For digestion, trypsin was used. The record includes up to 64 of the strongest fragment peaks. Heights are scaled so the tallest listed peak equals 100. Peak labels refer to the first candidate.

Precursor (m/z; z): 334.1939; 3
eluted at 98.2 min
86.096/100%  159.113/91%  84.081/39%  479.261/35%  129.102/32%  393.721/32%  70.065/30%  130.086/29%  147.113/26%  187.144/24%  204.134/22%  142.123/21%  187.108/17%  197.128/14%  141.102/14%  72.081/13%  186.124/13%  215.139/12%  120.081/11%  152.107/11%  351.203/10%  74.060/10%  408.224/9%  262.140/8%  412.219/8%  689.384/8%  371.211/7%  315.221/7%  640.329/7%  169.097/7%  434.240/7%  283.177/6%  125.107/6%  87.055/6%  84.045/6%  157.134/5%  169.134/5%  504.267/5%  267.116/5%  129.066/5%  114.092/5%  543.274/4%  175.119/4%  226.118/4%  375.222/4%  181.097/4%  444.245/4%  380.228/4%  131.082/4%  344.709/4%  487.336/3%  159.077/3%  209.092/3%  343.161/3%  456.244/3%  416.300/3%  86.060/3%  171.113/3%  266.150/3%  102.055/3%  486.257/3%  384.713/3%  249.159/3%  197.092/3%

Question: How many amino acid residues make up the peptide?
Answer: Residues: 8.

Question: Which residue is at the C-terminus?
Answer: Residue: lysine (K).

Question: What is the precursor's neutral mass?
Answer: Evaluating 3 × (m/z − 1.00728) gives 999.560 Da.

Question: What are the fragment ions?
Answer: 147.113 [y1 +K], 74.060 [y1 2+], 262.140 [y2 +D], 375.222 [y3 +L], 504.267 [y4 +E], 689.384 [y5 +K[Carbamidomethyl]], 393.721 [y6 2+ +P], 444.245 [y7 2+ +T], 215.139 [b2 +LT], 249.159 [b4 2+ +PK[Carbamidomethyl]], 129.102 [y1-H2O], 130.086 [y1-NH3], 486.257 [y4-H2O], 384.713 [y6-H2O 2+], 197.128 [b2-H2O], 187.144 [a2], 412.219 [internal PK[Carbamidomethyl]E], 543.274 [internal K[Carbamidomethyl]ELD], 640.329 [internal PK[Carbamidomethyl]ELD], 70.065 [P immonium], 84.045 [E-H2O immonium], 84.081 [K-NH3 immonium], 86.096 [L/I immonium], 102.055 [E immonium]

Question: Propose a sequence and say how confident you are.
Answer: LTPK[Carbamidomethyl]ELDK
Certainty: probable

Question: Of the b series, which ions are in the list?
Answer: b2 and b4.

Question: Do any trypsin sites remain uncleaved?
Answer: Missed cleavages: none.

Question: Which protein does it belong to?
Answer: Urease subunit alpha (ureA, P14916, Helicobacter pylori), residues 3 to 10.